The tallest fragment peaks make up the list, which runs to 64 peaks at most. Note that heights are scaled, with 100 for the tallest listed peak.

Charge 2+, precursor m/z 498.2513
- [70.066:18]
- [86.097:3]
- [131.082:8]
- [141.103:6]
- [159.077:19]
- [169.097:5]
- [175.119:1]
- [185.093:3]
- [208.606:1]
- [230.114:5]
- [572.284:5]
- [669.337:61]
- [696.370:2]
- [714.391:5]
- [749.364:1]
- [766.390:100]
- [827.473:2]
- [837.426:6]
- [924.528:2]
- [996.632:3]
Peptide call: SAAPPSYFR (0.99)
Mods: none | Chemical formula: C46H66N12O13 | Error: +0.8 ppm | Explained intensity: 93% | Cleavages seen: 5 of 8 | Taxon: Homo sapiens | Neutral mass: 994.488 Da | Residues the ladder does not order: S1-A2, S6-F8
Peak identities:
175.119,y1
572.284,y4
669.337,y5
766.390,y6
837.426,y7
159.077,b2
230.114,b3
749.364,y6-NH3
131.082,a2
141.103,int AP-CO
169.097,int AP
185.093,int PS
70.066,imm(P)

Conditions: The sample was prepared from Homo sapiens. Tumor homogenized in CHAPS lysis buffer; MHC class I peptides immunoprecipitated with W6/32 antibody beads, dried; nano-LC C18 56-min gradient on Q Exactive HF, data-dependent top-20 MS/MS. Sample preparation did not include digestion with a protease. The measurements were made on Q Exactive HF.